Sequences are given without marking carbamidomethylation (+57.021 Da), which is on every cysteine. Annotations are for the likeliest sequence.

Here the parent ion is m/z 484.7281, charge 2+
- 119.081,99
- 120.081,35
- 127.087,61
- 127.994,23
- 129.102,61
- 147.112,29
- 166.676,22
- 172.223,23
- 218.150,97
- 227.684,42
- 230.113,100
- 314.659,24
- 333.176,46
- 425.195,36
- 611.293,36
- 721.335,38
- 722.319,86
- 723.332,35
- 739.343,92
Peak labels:
147.11	y1
218.15	y2
333.18	y3
739.34	y6
230.11	b2
129.10	y1-H2O
721.34	y6-H2O
722.32	y6-NH3
425.20	y7-H2O^2
120.08	F immonium
Interpretation: TQQMFDAK
Est. probability: 99%
Mods: none | Chemical formula: C41H65N11O14S | Mass error: -1.7 ppm | Intensity explained: 63% | Bonds covered: 4 of 7 | Measured neutral mass: 967.442 Da | Termini: one end was not made by the enzyme

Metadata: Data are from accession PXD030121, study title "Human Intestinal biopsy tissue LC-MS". The sample under study is from Homo sapiens. Proteins were subjected to digestion with trypsin. Instrument: Orbitrap Exploris 480; fragmentation: HCD.